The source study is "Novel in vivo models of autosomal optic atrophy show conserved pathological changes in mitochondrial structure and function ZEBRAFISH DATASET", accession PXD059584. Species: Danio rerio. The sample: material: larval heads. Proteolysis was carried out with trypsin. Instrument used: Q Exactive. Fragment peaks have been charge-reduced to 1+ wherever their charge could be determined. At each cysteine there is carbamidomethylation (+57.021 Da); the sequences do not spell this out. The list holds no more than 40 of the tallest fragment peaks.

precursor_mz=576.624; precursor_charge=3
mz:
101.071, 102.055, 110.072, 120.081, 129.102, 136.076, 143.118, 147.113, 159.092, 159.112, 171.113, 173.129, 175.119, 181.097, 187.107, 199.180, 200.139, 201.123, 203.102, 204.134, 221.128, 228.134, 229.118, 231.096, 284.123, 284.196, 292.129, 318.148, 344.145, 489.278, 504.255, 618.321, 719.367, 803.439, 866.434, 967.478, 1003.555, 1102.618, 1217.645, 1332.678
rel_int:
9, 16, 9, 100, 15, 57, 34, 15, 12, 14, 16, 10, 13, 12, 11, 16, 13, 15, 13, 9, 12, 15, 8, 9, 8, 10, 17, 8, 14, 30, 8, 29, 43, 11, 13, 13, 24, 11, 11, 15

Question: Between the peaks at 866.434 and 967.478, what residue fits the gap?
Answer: The spacing comes out at 101.044. That corresponds to threonine (T), residue mass 101.048.

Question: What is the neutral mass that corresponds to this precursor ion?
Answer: 1726.850 Da, which is the difference m/z − 1.00728 multiplied by 3.

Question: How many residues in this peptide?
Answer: 14 residues long.

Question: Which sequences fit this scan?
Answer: YQLNLETFTESLNR
P(correct): 0.99

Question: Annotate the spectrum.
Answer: [(120.081, "immonium F"), (136.076, "immonium Y"), (719.367, "y6"), (489.278, "y4"), (618.321, "y5"), (292.129, "b2"), (102.055, "immonium E"), (201.123, "int SL"), (228.134, "int LN"), (200.139, "int LN-CO"), (866.434, "y7"), (203.102, "int ET-CO"), (175.119, "y1"), (967.478, "y8"), (173.129, "int SL-CO"), (231.096, "int ET"), (101.071, "immonium Q")]